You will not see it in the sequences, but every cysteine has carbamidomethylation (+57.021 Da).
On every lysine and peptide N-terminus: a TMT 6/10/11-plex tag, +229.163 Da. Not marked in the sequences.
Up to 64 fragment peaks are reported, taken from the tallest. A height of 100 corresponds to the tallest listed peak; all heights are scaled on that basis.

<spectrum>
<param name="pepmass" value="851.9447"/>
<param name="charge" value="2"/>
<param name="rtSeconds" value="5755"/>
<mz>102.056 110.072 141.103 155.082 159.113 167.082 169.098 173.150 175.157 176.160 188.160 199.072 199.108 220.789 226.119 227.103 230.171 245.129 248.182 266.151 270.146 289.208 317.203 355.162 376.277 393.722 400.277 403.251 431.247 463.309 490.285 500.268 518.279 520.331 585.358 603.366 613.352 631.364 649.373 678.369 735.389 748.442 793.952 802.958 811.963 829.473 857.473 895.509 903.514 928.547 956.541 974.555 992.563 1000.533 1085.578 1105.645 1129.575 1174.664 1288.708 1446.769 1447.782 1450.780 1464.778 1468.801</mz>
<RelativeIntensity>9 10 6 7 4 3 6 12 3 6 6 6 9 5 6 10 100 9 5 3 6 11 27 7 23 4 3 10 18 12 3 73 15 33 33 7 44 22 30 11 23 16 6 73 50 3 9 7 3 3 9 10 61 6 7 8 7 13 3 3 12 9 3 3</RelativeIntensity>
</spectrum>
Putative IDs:
1) SNS(ph)LPFVEGSK 99%
Modified residues: phosphorylation on S3
Explained intensity: 66%
Source protein: Zinc finger protein 831 (Zfp831, A2ADM8)
Protein positions: 491-501
Neutral mass: 1701.875 Da
Residues the ladder does not order: none
Ions assigned:
- tag ion, 230.171
- b3-H3PO4, 500.268
- parent-H3PO4²⁺, 802.958
- y7, 992.563
- b4-H3PO4, 613.352
- y3, 520.331
- y4, 649.373
- b1, 317.203
- y1, 376.277
- y4-H2O, 631.364
- b2, 431.247
- y5, 748.442
- y9-H3PO4, 1174.664
- y2, 463.309
- a1, 289.208
- y7-H2O, 974.555
- a2, 403.251
- b6-H3PO4, 857.473
- immonium E, 102.056
- b7-H3PO4, 956.541
- internal-PF, 245.129
- y8, 1105.645
- b8-H3PO4, 1085.578
- y6, 895.509
- y10-H3PO4, 1288.708

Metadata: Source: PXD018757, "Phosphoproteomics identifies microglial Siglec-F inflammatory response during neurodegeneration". The sample is from Mus musculus. The sample: method: TMT labelled, phosphopeptide enrichment, LC-MS/MS. Peptides were generated by digestion with trypsin. Fragmentation was done with HCD.